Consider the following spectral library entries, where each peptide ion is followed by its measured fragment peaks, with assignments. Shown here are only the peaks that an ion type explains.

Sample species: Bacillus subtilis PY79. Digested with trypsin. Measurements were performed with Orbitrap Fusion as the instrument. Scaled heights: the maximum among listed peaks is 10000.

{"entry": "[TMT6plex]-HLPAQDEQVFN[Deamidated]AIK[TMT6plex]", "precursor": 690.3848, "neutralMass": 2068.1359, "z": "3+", "peak_list": [[101.071,936,"immonium Q"],[102.055,581,"immonium E"],[110.071,3749,"immonium H"],[120.081,1795,"immonium F"],[141.102,401,"int. PA-CO"],[169.097,451,"int. PA"],[200.140,400,"int. QV-CO"],[217.082,350,"int. DE-CO"],[228.135,331,"int. QV"],[230.170,8574,"tag ion"],[240.660,288,"b_2++"],[244.093,636,"int. QD"],[245.077,624,"int. DE"],[258.109,391,"int. EQ"],[263.103,744,"int. FN[Deamidated]"],[297.156,865,"int. PAQ"],[339.235,568,"a_1+"],[355.126,315,"int. QDE-H2O"],[367.230,4741,"b_1+"],[373.136,662,"int. QDE"],[376.277,10000,"y_1+"],[412.184,1393,"int. PAQD"],[452.320,801,"a_2+"],[480.314,9477,"b_2+"],[489.361,3094,"y_2+"],[541.225,441,"int. PAQDE"],[560.398,4715,"y_3+"],[577.366,1159,"b_3+"],[620.411,406,"a_4+"],[648.405,3384,"b_4+"],[669.286,625,"int. PAQDEQ"],[675.426,3118,"y_4+"],[748.467,821,"a_5+"],[776.464,2690,"b_5+"],[822.495,5084,"y_5+"],[874.462,505,"b_6-NH3+"],[891.490,6663,"b_6+"],[921.563,828,"y_6+"],[992.542,1269,"a_7+"],[1003.511,537,"b_7-NH3+"],[1020.534,4504,"b_7+"],[1148.588,2232,"b_8+"]]}
Conf.: 0.99

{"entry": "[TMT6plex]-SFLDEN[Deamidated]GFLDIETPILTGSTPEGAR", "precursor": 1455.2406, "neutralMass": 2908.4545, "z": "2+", "peak_list": [[120.081,654,"immonium F"],[158.093,486,"y_1-NH3+"],[175.119,1690,"y_1+"],[183.149,667,"int. PI-CO"],[211.145,590,"int. PI"],[227.103,533,"int. PE"],[230.171,5500,"tag ion"],[284.126,445,"int. PEG"],[286.152,456,"y_3-NH3+"],[289.208,1755,"a_1+"],[303.178,2788,"y_3+"],[317.203,4934,"b_1+"],[324.229,472,"int. PIL"],[355.162,540,"int. PEGA"],[436.277,2627,"a_2+"],[464.272,5460,"b_2+"],[512.247,1263,"y_5-NH3+"],[529.275,2676,"y_5+"],[549.361,992,"a_3+"],[577.357,2439,"b_3+"],[630.321,411,"y_6+"],[692.384,10000,"b_4+"],[774.376,982,"y_8+"],[821.426,2804,"b_5+"],[875.426,1262,"y_9+"],[936.453,7291,"b_6+"],[988.510,1050,"y_10+"],[993.476,1271,"b_7+"],[1140.535,482,"b_8+"],[1198.642,1398,"y_12+"],[1368.657,1447,"b_10+"]]}
Conf.: 0.99

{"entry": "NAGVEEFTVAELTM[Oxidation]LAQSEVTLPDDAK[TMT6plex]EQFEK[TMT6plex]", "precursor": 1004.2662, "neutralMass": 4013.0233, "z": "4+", "peak_list": [[102.055,322,"immonium E"],[120.081,626,"immonium F"],[157.097,182,"int. GV"],[169.061,253,"b_2-NH3+"],[185.129,220,"int. LA"],[186.087,1028,"b_2+"],[187.144,215,"int. LT-CO"],[197.129,266,"int. LT-H2O"],[199.072,245,"int. SE-H2O"],[201.087,209,"int. AE"],[201.124,256,"int. TV"],[215.139,293,"int. LT"],[217.082,370,"int. SE"],[228.134,218,"int. AGV"],[229.118,213,"int. VE"],[230.170,2299,"tag ion"],[243.109,883,"b_3+"],[249.091,355,"int. TM[Oxidation]"],[258.108,190,"int. EQ"],[259.093,216,"int. EE"],[261.127,222,"int. M[Oxidation]L"],[286.140,217,"int. GVE"],[302.099,180,"int. DDA"],[316.151,173,"int. SEV"],[326.172,197,"int. LPD"],[327.130,226,"int. QSE-H2O"],[328.114,196,"int. PDD"],[342.178,355,"b_4+"],[345.141,255,"int. QSE"],[362.174,267,"int. LTM[Oxidation]"],[376.277,2595,"y_1+"],[471.221,234,"b_5+"],[505.319,300,"y_2+"],[652.387,471,"y_3+"],[747.332,215,"b_7+"],[756.406,208,"int. PDDAK[TMT6plex]"],[780.447,459,"y_4+"],[830.375,209,"b_8-H2O+"],[848.382,276,"b_8+"],[891.478,196,"y_5-H2O+"],[909.490,604,"y_5+"],[929.431,231,"b_9-H2O+"],[990.494,190,"a_10+"],[1018.490,193,"b_10+"],[1147.533,301,"b_11+"],[1161.616,214,"y_16++"],[1452.814,1962,"y_8+"],[1664.895,10000,"y_10+"],[1777.980,1223,"y_11+"],[1879.030,3623,"y_12+"],[1978.088,1177,"y_13+"],[2194.173,770,"y_15+"],[2305.198,620,"y_16-NH3+"]]}
Conf.: 0.99

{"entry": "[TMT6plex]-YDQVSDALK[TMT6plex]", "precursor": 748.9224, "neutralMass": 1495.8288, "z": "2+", "peak_list": [[101.071,283,"immonium Q"],[136.076,377,"immonium Y"],[230.171,10000,"tag ion"],[365.240,1177,"a_1+"],[376.277,4567,"y_1+"],[393.235,1520,"b_1+"],[489.362,1651,"y_2+"],[508.262,6882,"b_2+"],[560.399,4712,"y_3+"],[608.326,1075,"a_3+"],[636.321,4545,"b_3+"],[675.426,907,"y_4+"],[707.394,1173,"a_4+"],[735.390,1907,"b_4+"],[762.458,2728,"y_5+"],[822.422,747,"b_5+"],[861.526,991,"y_6+"],[919.438,442,"b_6-H2O+"],[937.449,6509,"b_6+"],[972.558,821,"y_7-NH3+"],[980.493,305,"a_7+"],[989.585,1346,"y_7+"],[1008.486,2766,"b_7+"],[1093.574,387,"a_8+"],[1104.611,1214,"y_8+"],[1121.572,1067,"b_8+"]]}
Conf.: 0.99